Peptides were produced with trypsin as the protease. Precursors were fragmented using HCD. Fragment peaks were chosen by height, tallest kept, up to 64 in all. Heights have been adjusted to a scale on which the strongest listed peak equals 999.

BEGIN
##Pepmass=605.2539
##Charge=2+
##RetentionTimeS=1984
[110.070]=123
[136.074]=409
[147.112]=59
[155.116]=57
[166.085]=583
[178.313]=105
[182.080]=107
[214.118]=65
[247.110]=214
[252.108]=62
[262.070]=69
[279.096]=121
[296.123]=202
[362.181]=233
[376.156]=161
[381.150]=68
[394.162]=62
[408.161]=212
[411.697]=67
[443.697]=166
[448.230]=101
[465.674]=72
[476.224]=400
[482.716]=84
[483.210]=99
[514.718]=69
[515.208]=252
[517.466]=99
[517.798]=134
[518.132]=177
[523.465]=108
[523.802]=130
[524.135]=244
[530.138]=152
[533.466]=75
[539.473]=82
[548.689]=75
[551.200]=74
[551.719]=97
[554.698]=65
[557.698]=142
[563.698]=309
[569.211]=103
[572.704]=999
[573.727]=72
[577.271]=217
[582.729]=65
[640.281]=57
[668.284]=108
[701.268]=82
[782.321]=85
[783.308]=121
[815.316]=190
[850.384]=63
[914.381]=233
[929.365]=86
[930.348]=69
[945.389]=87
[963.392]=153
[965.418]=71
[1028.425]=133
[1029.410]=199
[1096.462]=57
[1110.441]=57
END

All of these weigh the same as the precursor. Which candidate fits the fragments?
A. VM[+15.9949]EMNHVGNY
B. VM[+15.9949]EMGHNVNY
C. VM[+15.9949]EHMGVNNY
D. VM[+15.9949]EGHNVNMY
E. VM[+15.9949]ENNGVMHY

Selected: B, VM[+15.9949]EMGHNVNY.

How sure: 99%
Explained peaks: 110.070 H immonium; 136.074 Y immonium; 182.080 y1; 247.110 b2; 279.096 y2-NH3; 296.123 y2; 376.156 b3; 408.161 b7^2+; 514.718 b9^2+; 701.268 b6; 815.316 b7; 850.384 b8-CH4SO; 914.381 b8; 945.389 y8-H2O; 963.392 y8; 1028.425 b9; 1110.441 y9